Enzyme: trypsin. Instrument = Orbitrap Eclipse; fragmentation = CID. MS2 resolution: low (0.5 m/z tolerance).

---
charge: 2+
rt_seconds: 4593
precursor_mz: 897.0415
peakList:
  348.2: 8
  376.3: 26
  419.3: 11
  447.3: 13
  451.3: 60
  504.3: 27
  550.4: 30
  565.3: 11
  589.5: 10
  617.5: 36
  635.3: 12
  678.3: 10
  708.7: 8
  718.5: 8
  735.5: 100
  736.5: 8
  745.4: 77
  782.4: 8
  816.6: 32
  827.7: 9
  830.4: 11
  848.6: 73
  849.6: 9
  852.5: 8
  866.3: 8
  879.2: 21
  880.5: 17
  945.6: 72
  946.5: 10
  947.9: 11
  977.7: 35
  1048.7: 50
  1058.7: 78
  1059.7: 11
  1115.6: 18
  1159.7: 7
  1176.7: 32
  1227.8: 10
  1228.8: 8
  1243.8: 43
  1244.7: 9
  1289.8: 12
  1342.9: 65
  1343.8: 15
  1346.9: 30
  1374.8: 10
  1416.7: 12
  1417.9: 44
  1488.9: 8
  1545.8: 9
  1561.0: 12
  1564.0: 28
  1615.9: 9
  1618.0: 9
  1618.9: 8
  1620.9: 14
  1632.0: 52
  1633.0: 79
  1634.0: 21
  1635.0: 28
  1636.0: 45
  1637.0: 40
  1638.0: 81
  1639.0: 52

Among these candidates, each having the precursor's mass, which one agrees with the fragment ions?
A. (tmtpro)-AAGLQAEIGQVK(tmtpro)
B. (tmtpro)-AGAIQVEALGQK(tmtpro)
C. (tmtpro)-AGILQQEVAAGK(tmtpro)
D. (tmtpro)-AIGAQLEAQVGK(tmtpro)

(A)
Count the b and y ions that match: 22 for A, 10 for B, 4 for C and 10 for D.

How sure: 0.99
Annotated peaks:
ion	m/z
y4	735.5
b8	1058.7
b5	745.4
y5	848.6
b7	945.6
b11	1342.9
y1	451.3
y7	1048.7
y11	1417.9
b10	1243.8
b4	617.5
y6	977.7
b6	816.6
y8	1176.7
y2	550.4
y10	1346.9
b3	504.3
b1	376.3
b9	1115.6
b11 M+1	1343.8
b2	447.3
y9	1289.8
b8 M+1	1059.7
a2	419.3
b7 M+1	946.5
a4	589.5
y5 M+1	849.6
b10 M+1	1244.7
a1	348.2
y4-NH3	718.5
y4 M+1	736.5
y8-NH3	1159.7